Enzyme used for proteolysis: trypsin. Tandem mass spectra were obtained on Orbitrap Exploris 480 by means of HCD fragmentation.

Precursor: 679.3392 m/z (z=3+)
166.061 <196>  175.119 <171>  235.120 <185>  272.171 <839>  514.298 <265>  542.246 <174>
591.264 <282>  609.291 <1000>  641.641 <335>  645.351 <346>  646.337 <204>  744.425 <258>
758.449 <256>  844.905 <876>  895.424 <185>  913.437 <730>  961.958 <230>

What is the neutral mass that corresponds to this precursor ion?
Multiplying (m/z − 1.00728) by 3 gives a neutral mass of 2034.996 Da.

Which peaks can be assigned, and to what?
175.119,y1
235.120,internal PH
272.171,y2
514.298,y4
609.291,y11^2
641.641,y16^3
844.905,y14^2
913.437,y15^2
961.958,y16^2

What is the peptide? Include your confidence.
  IPHWERGEESAVMLEPR: high